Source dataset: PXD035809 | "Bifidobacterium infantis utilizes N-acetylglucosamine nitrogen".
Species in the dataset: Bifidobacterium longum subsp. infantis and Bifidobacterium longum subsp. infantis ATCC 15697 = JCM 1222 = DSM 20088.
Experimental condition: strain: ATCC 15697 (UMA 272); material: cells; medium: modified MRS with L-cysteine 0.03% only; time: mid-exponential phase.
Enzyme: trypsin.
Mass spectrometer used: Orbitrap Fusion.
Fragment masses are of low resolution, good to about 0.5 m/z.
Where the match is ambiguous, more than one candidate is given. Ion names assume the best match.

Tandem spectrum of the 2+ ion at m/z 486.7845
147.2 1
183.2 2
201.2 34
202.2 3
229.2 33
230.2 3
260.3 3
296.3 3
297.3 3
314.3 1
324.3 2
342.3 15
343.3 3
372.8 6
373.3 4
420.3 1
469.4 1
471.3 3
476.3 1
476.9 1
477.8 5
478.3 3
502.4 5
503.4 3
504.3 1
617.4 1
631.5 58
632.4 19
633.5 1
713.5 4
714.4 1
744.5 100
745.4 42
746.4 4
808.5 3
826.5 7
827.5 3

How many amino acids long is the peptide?
Residue count: 8.

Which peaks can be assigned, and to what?
744.5 y6, 631.5 y5, 745.4 y6 M+1, 201.2 a2, 229.2 b2, 632.4 y5 M+1, 342.3 b3, 826.5 b7, 372.8 y6++, 502.4 y4, 477.8 p-H2O++, 713.5 b6, 373.3 y3, 827.5 b7 M+1, 260.3 y2, 471.3 b4, 808.5 b7-H2O, 324.3 b3-H2O, 147.2 y1, 714.4 b6 M+1, 314.3 a3

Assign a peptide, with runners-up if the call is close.
DLIEELLK (0.99)

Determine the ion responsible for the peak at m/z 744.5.
That's y6 at m/z 744.5, in other words the last 6 residues (IEELLK), charge 1+.

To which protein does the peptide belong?
PfkB domain protein (Blon_0877, B7GQ97, Bifidobacterium longum), residues 160 to 167.

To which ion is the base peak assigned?
Peak at m/z 744.5, assigned y6: the last 6 residues (IEELLK), charge 1+.

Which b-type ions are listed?
b2, b3, b4, b6 and b7.